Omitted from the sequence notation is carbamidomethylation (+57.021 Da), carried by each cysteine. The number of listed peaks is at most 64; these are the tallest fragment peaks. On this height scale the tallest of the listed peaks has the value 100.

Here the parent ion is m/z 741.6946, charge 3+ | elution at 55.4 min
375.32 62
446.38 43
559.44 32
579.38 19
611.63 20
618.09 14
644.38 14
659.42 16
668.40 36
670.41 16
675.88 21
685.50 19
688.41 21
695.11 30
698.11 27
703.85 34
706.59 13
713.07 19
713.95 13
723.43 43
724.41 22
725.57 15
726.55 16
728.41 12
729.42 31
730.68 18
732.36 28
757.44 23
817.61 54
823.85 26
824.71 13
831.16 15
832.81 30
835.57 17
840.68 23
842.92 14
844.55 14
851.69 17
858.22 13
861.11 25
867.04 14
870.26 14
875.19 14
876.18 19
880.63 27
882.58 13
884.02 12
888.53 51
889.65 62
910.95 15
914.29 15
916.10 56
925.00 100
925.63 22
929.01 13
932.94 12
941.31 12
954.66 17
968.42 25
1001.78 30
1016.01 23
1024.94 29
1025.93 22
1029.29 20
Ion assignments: 375.32 = y3, 446.38 = y4, 559.44 = y5, 688.41 = y6, 817.61 = y7, 888.53 = y8, 1001.78 = y9, 579.38 = b5, 668.40 = b12^2, 703.85 = b13^2, 832.81 = b15^2, 889.65 = b16^2, 925.00 = b17^2, 916.10 = b17-H2O^2, 659.42 = b6-NH3 or b12-H2O^2
Best candidate: KESFSPSEMQAIAQ(deam)ELASLR [high, 99%]
Modifications: deamidation on Q14
Chemical formula: C95H155N25O34S
Theoretical neutral mass: 2222.0889 Da
Backbone bonds with an ion: 8 of 19
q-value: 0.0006
Source protein: UPF0435 protein YfkK (yfkK, O35019)
Location: 51-70

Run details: The sample material stems from Bacillus subtilis subsp. subtilis str. 168. Conditions of this sample: strain: 168 trp+; material: cells (intracellular proteins); extract: Arg-C digest; method: LTQ Orbitrap Elite, CID. Fragmentation was carried out by CID. Expect fragment mass errors of up to 0.5 m/z.